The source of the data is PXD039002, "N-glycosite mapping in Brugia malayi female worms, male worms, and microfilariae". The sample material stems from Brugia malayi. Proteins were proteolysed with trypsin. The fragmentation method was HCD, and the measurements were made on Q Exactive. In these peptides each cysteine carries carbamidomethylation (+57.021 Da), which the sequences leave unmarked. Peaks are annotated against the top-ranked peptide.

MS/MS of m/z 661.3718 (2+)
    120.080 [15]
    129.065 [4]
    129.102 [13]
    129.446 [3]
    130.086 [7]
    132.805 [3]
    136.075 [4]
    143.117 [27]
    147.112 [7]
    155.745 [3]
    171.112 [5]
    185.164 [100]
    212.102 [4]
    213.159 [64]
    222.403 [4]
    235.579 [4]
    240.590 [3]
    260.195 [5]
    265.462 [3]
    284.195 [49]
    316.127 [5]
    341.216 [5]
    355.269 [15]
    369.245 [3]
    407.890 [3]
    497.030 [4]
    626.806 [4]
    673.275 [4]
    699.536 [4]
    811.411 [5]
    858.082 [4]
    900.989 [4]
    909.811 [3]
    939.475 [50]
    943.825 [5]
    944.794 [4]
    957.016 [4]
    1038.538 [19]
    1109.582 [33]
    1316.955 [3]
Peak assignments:
  120.080 immonium F
  129.065 internal GA
  129.102 y1-H2O
  130.086 y1-NH3
  143.117 internal AV-CO
  147.112 y1
  171.112 internal AV
  185.164 a2
  213.159 b2
  260.195 y2
  284.195 b3
  341.216 internal IAVG
  811.411 y7
  939.475 y9
  1038.538 y10
  1109.582 y11
Likeliest peptide: VIAVGATESSFLK, 0.99
Monoisotopic mass: 1320.7289 Da; Intensity explained: 80%; Bonds covered: 6 of 12; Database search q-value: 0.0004; Protein: Hypothetical 111.2 kDa protein C05D11.1 in chromosome III, putative (Bm1978, A0A4E9F703); Residues: 816-828; Species: Brugia malayi